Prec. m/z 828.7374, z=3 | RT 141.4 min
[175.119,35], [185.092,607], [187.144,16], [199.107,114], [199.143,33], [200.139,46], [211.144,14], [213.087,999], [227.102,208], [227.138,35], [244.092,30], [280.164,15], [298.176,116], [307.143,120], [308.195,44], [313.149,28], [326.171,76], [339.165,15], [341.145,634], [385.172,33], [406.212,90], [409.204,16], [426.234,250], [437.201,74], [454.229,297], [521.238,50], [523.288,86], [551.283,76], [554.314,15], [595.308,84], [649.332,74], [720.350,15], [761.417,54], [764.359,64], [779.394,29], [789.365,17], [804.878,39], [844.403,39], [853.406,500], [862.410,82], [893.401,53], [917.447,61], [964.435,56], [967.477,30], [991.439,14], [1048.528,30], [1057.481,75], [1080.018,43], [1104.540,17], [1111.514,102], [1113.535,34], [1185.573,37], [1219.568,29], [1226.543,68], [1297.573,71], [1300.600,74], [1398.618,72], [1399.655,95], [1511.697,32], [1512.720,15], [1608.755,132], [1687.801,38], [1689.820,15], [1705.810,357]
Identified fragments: [(307.143, "y2+"), (406.212, "y3+"), (521.238, "y4+"), (649.332, "y5+"), (764.359, "y6+"), (893.401, "y7+"), (964.435, "y8+"), (1111.514, "y9+"), (1226.543, "y10+"), (1297.573, "y11+"), (1398.618, "y12+"), (1511.697, "y13+"), (1608.755, "y14+"), (804.878, "y14++"), (1705.810, "y15+"), (853.406, "y15++"), (1080.018, "y19++"), (720.350, "y19+++"), (213.087, "b2+"), (326.171, "b3+"), (779.394, "b7+"), (1687.801, "y15-H2O+"), (844.403, "y15-H2O++"), (185.092, "a2+"), (298.176, "a3+"), (199.107, "int(PE-CO)"), (211.144, "int(IP)"), (227.102, "int(PE)"), (244.092, "int(EN)"), (308.195, "int(LPP)"), (341.145, "int(PEN)"), (454.229, "int(IPEN)"), (551.283, "int(PENLP)"), (595.308, "int(PPLTAD)")]
Possible sequences:
1. [Delta:H(2)C(2)]-DAIPENLPPLTADFAEDKDVC[Carbamidomethyl]K 0.85
Modified residues: an acetaldehyde adduct on the N-terminus and carbamidomethylation on C21; Calculated mass: 2483.1890 Da; Share of listed intensity explained: 80%; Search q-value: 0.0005; Precursor neutral mass: 2483.190 Da; Order not fixed by the main ion series: D1-A2, P4-L7, C21-K22

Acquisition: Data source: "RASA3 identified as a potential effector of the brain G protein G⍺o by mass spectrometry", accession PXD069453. Sampled organism(s): Mus musculus. Sample details: material: whole brain lysate immunoprecipitate; treatment: anti-Gαo IP, GDP; dose: 100 µM nucleotide; extract: gel plug in-gel tryptic digest. For digestion, trypsin was used. Instrument = Q Exactive Plus.